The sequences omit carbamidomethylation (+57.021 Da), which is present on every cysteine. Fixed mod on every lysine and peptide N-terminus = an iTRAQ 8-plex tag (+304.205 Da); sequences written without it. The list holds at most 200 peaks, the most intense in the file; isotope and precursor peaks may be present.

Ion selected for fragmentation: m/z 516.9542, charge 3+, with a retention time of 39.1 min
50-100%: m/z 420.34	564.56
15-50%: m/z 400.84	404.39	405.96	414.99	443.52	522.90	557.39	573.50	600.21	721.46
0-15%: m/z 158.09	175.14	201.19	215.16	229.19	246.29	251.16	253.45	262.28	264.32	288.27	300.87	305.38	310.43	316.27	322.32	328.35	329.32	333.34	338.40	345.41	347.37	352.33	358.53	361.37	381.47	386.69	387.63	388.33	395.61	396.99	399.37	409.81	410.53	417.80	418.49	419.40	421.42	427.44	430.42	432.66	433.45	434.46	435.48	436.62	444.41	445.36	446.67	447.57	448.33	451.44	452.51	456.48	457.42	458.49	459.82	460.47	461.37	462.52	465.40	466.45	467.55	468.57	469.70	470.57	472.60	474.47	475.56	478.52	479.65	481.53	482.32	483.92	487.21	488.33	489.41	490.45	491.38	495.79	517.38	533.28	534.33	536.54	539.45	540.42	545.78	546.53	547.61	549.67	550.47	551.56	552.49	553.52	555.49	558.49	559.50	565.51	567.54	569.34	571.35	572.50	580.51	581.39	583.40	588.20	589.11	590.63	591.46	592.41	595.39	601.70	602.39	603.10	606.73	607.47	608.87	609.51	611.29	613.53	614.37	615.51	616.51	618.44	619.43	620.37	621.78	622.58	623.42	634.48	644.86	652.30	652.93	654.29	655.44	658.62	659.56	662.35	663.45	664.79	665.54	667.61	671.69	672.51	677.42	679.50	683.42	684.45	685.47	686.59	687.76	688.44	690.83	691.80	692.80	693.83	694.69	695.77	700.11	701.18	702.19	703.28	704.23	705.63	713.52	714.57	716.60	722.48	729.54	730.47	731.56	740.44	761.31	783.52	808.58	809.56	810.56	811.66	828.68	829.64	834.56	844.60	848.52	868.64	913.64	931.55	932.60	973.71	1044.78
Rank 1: EGETPLLTASAR
ID confidence: 99%
PTMs: only the fixed ones
Molecular formula: C59[13C]7H113N18[15N]O23
Calculated monoisotopic mass: 1547.8462 Da
Neutral mass: 1547.841 Da
Residues the ladder does not order: E1-G2, S10-A11
Fragment assignments:
mz,ion
564.56,b8-H2O(2+)
721.46,b4
600.21,b9-H2O(2+)
405.96,y8-H2O(2+)
414.99,y8(2+)
404.39,y4
573.50,b8(2+)
522.90,b7(2+)
620.37,b3
618.44,y6
361.37,b4(2+)
931.55,b6
333.34,y3
409.81,b5(2+)
175.14,y1
722.48,b4+i
932.60,b6+i
619.43,y6+i
592.41,a3
491.38,b2

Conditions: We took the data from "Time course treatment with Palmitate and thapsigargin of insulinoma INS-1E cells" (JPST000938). The sample originates from Rattus rattus. Recorded for this sample: material: INS-1E insulinoma cells; strain: INS-1E. Enzyme used for proteolysis: trypsin. Peptides were fragmented with CID and the spectra were recorded on LTQ Orbitrap Velos. Low-resolution MS/MS; allow 0.5 m/z on fragment masses.